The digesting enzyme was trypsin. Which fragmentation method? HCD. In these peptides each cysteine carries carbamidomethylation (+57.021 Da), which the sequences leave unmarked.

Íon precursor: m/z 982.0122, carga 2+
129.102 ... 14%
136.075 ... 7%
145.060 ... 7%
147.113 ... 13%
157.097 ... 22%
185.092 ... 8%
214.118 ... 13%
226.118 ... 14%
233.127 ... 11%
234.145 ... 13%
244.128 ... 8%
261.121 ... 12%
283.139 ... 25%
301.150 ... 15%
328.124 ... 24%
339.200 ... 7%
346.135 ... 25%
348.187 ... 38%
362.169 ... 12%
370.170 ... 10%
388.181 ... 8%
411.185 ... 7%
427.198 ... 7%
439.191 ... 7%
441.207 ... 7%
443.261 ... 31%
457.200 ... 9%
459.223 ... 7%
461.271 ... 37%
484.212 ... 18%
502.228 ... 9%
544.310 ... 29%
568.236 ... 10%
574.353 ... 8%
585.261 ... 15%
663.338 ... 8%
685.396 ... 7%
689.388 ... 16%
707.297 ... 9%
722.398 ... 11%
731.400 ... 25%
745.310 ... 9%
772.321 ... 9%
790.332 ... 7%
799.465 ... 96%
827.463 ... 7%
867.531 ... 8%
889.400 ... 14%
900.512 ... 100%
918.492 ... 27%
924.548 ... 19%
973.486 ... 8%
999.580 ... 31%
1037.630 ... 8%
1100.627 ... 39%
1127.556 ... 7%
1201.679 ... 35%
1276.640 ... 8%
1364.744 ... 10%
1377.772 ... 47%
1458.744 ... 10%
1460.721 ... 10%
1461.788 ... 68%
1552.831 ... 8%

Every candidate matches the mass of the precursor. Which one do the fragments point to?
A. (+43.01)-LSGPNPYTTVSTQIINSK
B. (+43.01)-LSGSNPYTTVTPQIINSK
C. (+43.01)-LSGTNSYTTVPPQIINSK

(+43.01)-LSGSNPYTTVTPQIINSK, labeled B. How many b and y ions match? 8 for A, 18 for B and 9 for C.

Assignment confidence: confident, 99%
Annotated peaks: 129.102 is a1 | 136.075 is imm. Y | 145.060 is internal SG | 147.113 is y1 | 157.097 is b1 | 226.118 is b2-H2O | 233.127 is internal PY-CO | 234.145 is y2 | 244.128 is b2 | 261.121 is internal PY | 283.139 is b3-H2O | 301.150 is b3 | 339.200 is internal PQI | 346.135 is internal SGSN | 348.187 is y3 | 362.169 is internal PYT | 370.170 is b4-H2O | 388.181 is b4 | 443.261 is y4-H2O | 461.271 is y4 | 484.212 is b5-H2O | 502.228 is b5 | 574.353 is y5 | 663.338 is internal PYTTVT | 722.398 is y13-H2O++ | 731.400 is y13++ | 745.310 is b7-NH3 | 799.465 is y7 | 900.512 is y8 | 973.486 is precursor-NH3++ | 999.580 is y9 | 1100.627 is y10 | 1201.679 is y11 | 1364.744 is y12 | 1461.788 is y13